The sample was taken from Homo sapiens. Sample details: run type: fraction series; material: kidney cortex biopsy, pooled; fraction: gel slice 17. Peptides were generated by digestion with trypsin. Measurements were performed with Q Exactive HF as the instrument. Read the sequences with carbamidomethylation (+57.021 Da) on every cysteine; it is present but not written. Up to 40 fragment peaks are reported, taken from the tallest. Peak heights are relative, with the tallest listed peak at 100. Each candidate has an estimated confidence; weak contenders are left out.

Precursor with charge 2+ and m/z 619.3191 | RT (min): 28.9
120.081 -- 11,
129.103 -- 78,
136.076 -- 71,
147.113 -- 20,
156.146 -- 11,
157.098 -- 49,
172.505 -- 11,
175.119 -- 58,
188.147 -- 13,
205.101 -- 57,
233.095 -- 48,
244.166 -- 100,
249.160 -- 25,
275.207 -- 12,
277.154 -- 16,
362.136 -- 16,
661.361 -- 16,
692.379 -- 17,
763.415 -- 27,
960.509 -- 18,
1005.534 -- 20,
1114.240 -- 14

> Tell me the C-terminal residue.
Lysine (K)

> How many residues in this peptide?
The peptide has 11 residues.

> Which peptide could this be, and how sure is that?
TMELAAQSMKK
Probability correct: 99%

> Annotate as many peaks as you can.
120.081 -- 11 [unknown],
129.103 -- 78 [y1-H2O],
136.076 -- 71 [unknown],
147.113 -- 20 [y1],
156.146 -- 11 [unknown],
157.098 -- 49 [unknown],
172.505 -- 11 [unknown],
175.119 -- 58 [unknown],
188.147 -- 13 [unknown],
205.101 -- 57 [a2],
233.095 -- 48 [b2],
244.166 -- 100 [unknown],
249.160 -- 25 [unknown],
275.207 -- 12 [y2],
277.154 -- 16 [unknown],
362.136 -- 16 [b3],
661.361 -- 16 [unknown],
692.379 -- 17 [y6],
763.415 -- 27 [y7],
960.509 -- 18 [unknown],
1005.534 -- 20 [y9],
1114.240 -- 14 [unknown]

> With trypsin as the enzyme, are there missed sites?
1, C-terminal to K10.

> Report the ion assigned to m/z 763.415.
The ion y7 accounts for m/z 763.415: the last 7 residues (AAQSMKK), charge 1+.